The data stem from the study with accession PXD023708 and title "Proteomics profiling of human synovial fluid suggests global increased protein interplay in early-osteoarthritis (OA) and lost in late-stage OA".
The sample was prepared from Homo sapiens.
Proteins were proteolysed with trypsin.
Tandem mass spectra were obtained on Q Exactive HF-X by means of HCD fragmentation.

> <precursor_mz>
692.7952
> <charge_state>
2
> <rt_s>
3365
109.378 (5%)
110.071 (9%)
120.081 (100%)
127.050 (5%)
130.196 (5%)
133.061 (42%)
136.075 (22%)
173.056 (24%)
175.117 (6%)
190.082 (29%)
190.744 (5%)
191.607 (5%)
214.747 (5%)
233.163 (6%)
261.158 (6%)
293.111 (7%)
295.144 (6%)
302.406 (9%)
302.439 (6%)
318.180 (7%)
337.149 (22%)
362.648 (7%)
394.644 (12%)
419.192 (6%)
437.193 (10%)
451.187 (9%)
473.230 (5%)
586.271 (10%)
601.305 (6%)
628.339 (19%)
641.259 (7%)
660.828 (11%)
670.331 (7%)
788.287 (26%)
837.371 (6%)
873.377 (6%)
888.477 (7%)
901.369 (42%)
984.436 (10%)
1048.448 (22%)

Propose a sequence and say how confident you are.
1. TEHGSEM(ox)LFFGN (near certain, 99%)

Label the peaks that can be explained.
imm H at 110.071, imm F at 120.081, y1 at 133.061, y2-NH3 at 173.056, y2 at 190.082, int LF-CO at 233.163, int LF at 261.158, int FF at 295.144, y3 at 337.149, b7++ at 394.644, b8++ at 451.187, b6 at 641.259, b7 at 788.287, b8-CH4SO at 837.371, y7 at 873.377, b8 at 901.369, b9-CH4SO at 984.436, b9 at 1048.448